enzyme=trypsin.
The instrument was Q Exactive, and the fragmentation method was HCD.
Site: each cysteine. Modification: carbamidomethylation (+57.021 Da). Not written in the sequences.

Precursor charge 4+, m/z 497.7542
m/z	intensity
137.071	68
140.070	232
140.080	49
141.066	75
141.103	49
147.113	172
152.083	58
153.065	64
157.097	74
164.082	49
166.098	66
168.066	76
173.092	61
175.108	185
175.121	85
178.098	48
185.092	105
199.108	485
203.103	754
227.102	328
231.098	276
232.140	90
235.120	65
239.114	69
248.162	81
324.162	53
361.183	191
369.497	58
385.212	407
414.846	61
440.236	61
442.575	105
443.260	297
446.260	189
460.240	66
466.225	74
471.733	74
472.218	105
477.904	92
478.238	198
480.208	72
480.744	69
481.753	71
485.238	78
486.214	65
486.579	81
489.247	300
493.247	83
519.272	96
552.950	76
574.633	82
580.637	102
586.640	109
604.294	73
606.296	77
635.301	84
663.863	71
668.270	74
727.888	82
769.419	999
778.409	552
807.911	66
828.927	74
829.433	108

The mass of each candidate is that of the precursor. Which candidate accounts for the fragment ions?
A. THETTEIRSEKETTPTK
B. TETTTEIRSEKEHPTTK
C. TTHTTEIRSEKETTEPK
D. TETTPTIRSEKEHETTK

B (TETTTEIRSEKEHPTTK). Per candidate, the matched b and y ions number 4 for A, 12 for B, 2 for C and 9 for D.

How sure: very strong
Identified fragments:
y(1)+	147.113
y(3)++	175.108
a(2)+	203.103
b(2)+	231.098
y(2)+	248.162
y(11)+++	442.575
y(4)+	446.260
precursor-H2O++++	493.247
y(13)+++	519.272
y(14)+++	552.950
y(15)+++	586.640
y(12)++	727.888
y(13)++	778.409
y(14)++	828.927
y(14)++ 13C	829.433